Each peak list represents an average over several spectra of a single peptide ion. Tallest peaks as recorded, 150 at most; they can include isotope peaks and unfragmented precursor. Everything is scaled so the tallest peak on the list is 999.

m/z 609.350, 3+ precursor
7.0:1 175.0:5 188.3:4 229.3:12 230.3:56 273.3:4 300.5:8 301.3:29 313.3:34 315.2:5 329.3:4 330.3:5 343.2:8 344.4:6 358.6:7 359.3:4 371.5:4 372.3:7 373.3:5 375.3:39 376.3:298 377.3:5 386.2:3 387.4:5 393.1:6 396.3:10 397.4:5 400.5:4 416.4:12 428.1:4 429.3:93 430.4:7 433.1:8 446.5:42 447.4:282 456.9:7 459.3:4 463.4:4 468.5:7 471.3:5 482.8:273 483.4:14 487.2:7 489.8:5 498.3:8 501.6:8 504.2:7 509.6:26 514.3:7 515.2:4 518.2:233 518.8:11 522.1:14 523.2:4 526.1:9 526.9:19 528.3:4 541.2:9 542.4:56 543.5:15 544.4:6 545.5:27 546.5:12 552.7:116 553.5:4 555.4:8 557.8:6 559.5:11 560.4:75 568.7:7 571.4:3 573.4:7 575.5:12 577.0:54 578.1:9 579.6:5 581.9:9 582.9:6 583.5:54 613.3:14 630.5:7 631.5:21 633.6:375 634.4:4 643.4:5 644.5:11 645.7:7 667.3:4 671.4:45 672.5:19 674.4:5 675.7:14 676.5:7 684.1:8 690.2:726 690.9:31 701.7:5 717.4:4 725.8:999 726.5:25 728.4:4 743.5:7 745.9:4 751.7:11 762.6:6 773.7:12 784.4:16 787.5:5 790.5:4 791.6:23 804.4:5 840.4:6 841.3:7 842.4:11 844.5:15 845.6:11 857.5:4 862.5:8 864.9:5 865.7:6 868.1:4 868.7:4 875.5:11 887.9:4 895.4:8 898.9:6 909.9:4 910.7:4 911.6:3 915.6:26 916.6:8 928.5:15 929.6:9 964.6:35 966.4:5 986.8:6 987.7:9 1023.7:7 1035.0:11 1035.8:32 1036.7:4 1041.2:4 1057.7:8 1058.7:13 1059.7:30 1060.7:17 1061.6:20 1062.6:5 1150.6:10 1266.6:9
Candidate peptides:
1. (+229.16)-APGGAPANVAC(+57.02)AIAK(+229.16): 99%
PTMs: a TMT 6/10/11-plex tag on the N-terminus, carbamidomethylation on C11 and a TMT 6/10/11-plex tag on K15
Monoisotopic mass: 1825.0286 Da
Matched intensity: 72%
Source protein: Fructokinase-2 (FRK2, Q6XZ78)
Location: 47-61
Peak identities: 301.3 is b1; 376.3 is y1; 377.3 is y1 isotope; 429.3 is y2-H2O; 430.4 is y2-H2O isotope; 447.4 is y2; 482.8 is b9++; 509.6 is b10-H2O++; 518.2 is b10++; 542.4 is y3-H2O; 543.5 is y3-H2O isotope; 560.4 is y3; 583.5 is b5; 631.5 is y4; 633.6 is b12++; 690.2 is b13++; 725.8 is b14++; 791.6 is y5; 964.6 is b9; 1035.8 is b10; 1036.7 is b10 isotope

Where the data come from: Species of origin: Zea mays. Fragmentation type: CID. Fragment m/z values are accurate only to about 0.5.